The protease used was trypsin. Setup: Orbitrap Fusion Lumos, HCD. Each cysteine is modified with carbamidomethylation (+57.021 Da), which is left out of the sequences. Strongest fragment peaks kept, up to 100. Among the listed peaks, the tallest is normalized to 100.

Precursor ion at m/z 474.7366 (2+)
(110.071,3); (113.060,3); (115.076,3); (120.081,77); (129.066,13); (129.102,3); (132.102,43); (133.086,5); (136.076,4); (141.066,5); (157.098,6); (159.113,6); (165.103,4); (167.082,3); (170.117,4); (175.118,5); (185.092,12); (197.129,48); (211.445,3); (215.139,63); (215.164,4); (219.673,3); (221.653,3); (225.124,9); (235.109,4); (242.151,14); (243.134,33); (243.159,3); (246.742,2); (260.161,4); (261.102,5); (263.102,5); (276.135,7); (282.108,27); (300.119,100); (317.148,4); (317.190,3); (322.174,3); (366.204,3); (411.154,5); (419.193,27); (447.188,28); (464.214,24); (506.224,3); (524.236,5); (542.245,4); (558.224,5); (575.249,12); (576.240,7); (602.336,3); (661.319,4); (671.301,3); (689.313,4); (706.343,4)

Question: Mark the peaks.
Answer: internal-PSD = 300.119, immonium F = 120.081, a(2) = 215.139, y(1) = 132.102, b(2) = 243.134, internal-PSDF = 447.188, internal-PSD-H2O = 282.108, y(2)-H2O = 242.151, internal-PSDFQ = 575.249, b(2)-H2O = 225.124, b(5)-H2O = 524.236, b(5) = 542.245, y(2) = 260.161, a(6) = 661.319, b(6) = 689.313, y(6) = 706.343, b(6)-H2O = 671.301, b(3)-H2O = 322.174

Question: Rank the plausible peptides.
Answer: ELPSDFQL (confidence 95%)

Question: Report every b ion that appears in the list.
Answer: b2, b5 and b6.